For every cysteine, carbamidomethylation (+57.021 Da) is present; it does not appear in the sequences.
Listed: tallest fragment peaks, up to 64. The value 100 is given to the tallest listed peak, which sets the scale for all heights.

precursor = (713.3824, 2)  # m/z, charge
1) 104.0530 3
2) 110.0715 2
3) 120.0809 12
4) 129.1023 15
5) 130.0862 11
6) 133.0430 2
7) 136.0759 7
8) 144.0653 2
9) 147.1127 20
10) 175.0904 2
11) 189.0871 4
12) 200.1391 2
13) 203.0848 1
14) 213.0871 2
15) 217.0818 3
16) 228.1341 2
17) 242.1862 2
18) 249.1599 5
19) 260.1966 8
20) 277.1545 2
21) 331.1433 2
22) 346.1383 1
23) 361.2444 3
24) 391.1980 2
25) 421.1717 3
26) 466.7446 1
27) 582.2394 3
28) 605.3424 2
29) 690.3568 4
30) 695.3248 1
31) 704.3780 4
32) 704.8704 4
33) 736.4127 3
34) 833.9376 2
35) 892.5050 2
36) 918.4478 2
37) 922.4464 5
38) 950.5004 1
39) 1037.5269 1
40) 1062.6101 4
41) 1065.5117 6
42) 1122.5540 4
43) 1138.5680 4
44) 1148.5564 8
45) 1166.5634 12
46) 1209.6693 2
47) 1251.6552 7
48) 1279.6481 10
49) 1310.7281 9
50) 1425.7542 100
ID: DTFGIRPMFTLK (confidence 0.99)
Monoisotopic mass: 1424.7486 Da
Precursor mass error: +1.1 ppm
Matched intensity: 84%
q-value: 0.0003
From protein: Asparagine synthetase [glutamine-hydrolyzing] (NEMVEDRAFT_v1g163815, A7RXD3)
Location: 137-148
Organism: Nematostella vectensis
Precursor neutral mass: 1424.750 Da
Identified fragments: 1425.75 -> precursor | 147.11 -> y1 | 129.10 -> y1-H2O | 1166.56 -> b10 | 120.08 -> imm(F) | 130.09 -> y1-NH3 | 1279.65 -> b11 | 1310.73 -> y11 | 260.20 -> y2 | 1148.56 -> b10-H2O | 1251.66 -> a11 | 1065.51 -> b9 | 1062.61 -> y9 | 1138.57 -> a10 | 189.09 -> a2 | 704.38 -> precursor-H2O++ | 690.36 -> b6 | 704.87 -> precursor-NH3++ | 217.08 -> b2 | 421.17 -> b4 | 361.24 -> y3 | 104.05 -> imm(M) | 605.34 -> y10++ | 892.51 -> y7 | 1209.67 -> y10 | 918.45 -> b8 | 242.19 -> y2-H2O | 1037.53 -> a9 | 346.14 -> b3-H2O

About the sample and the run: This sample is of Nematostella vectensis origin. Proteolysis was carried out with trypsin. Acquired on Q Exactive. The software merged each recognised isotope cluster into one peak at charge 1.